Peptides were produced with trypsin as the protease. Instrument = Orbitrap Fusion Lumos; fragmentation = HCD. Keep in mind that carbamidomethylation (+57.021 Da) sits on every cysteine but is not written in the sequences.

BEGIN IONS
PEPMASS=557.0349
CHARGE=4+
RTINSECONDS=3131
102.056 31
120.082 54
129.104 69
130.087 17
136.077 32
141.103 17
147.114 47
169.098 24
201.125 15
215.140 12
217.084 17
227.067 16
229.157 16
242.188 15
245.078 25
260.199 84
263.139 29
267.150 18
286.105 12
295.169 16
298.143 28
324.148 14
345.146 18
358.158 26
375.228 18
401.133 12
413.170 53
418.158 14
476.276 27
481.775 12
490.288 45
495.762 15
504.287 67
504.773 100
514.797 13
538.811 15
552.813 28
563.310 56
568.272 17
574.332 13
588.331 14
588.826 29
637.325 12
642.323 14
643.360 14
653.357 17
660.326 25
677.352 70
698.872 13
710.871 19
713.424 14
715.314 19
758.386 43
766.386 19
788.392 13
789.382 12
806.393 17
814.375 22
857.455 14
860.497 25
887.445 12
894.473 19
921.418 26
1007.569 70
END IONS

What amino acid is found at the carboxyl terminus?
K = lysine.

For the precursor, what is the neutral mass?
That works out to 2224.110 Da: (m/z − 1.00728) × 4.

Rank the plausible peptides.
LKDKVEFFPAEDENSTDIK
Probability: 99%
Next best: n/a

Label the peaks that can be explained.
y_1 (147.114), y_2 (260.199), y_3 (375.228), y_4 (476.276), y_5 (563.310), y_6 (677.352), y_7 (806.393), y_8 (921.418), b_2 (242.188), b_6 (713.424), b_7 (860.497), b_8 (1007.569), b_8²⁺ (504.287), b_9²⁺ (552.813), b_10²⁺ (588.331), y_1-H2O (129.104), y_1-NH3 (130.087), y_6-NH3 (660.326), y_7-H2O (788.392), internal-PA-CO (141.103), internal-PA (169.098), internal-TD (217.084), internal-ED-H2O (227.067), internal-ED (245.078), internal-PAE (298.143), internal-PAED (413.170), internal-NSTD (418.158), imm(E) (102.056), imm(F) (120.082)